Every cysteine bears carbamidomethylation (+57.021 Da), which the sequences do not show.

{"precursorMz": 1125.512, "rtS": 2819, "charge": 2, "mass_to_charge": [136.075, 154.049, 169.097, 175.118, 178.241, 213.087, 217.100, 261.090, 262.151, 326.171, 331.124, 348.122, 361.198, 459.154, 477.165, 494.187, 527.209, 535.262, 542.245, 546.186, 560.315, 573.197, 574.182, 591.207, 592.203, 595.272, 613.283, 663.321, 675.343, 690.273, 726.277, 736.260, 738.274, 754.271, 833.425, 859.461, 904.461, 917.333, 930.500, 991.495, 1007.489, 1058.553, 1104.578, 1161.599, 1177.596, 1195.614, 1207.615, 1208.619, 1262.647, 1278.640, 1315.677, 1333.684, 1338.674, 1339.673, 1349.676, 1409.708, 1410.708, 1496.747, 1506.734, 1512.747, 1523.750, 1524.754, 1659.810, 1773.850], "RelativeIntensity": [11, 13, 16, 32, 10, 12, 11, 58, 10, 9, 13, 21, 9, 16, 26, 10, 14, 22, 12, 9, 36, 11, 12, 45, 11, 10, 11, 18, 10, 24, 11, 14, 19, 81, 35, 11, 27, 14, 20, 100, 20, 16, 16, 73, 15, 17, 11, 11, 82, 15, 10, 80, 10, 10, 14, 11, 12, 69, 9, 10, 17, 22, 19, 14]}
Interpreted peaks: immonium Y (136.075) | y1 (175.118) | b2 (261.090) | SEN internal (331.124) | b3 (348.122) | y2 (361.198) | b4-H2O (459.154) | b4 (477.165) | SENY internal (494.187) | b5-CH4SO (527.209) | y4 (535.262) | b5-H2O (573.197) | b5-NH3 (574.182) | b5 (591.207) | y5 (663.321) | b6-CH4SO (690.273) | a6 (726.277) | b6-H2O (736.260) | b6 (754.271) | y7 (833.425) | y8 (904.461) | b7 (917.333) | y9 (991.495) | y10 (1104.578) | y11 (1161.599) | y12 (1262.647) | y13-H2O (1315.677) | y13 (1333.684) | y14 (1496.747) | y15 (1659.810) | y16 (1773.850)
Top hit: [+26.0157]-SM[+15.9949]SENYYATGLSAGIQSSWR 0.45 or [+26.0157]-SM[+15.9949]SENYYATGISAGIQSSWR 0.45

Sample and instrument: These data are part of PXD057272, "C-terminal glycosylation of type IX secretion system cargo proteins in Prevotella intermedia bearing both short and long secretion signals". This one is from Prevotella intermedia ATCC 25611 = DSM 20706. Conditions of this sample: strain: ATCC 25611; medium: brain-heart infusion and tryptic soy broth with hemin, vitamin K and cysteine; time: 24 h growth. Peptides were generated by digestion with trypsin. Spectra were acquired on Orbitrap Fusion Lumos.